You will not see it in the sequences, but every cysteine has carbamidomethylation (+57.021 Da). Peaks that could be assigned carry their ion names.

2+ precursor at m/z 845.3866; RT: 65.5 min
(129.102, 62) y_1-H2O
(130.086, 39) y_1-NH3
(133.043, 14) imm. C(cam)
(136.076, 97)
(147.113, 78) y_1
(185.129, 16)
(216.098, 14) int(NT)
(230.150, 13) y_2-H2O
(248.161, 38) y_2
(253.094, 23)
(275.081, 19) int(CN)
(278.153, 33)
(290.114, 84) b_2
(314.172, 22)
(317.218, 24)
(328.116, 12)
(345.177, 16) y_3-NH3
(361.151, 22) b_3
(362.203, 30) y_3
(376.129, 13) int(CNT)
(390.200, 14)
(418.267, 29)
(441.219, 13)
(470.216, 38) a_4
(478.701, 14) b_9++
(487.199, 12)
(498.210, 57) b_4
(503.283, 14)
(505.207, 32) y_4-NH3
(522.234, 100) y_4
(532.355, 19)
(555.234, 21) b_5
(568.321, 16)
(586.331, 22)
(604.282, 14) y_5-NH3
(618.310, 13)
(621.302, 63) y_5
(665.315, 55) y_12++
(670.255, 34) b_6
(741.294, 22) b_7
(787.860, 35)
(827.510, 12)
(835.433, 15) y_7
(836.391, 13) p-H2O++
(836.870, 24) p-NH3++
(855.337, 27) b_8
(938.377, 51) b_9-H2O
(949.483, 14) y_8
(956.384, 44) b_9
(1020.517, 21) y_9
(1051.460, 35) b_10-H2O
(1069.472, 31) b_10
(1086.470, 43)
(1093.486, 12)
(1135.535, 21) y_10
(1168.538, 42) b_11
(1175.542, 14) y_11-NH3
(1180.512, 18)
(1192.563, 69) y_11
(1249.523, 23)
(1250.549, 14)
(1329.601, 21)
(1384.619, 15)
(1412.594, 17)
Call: [Formyl]-FNAHGDANTIVCNTK [very likely, 85%]
Mods: formylation on the N-terminus | Calculated monoisotopic mass: 1688.7577 Da | Precursor mass error: +0.6 ppm | Explained intensity: 69% | Species: Mus musculus | Measured neutral mass: 1688.759 Da | Order not shown by the fragments: F1-N2

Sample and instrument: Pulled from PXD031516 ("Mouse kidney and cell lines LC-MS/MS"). Organism: Mus musculus. Sample details: genotype: wild type. The protein sample was treated with trypsin for digestion. Spectra were acquired by HCD fragmentation.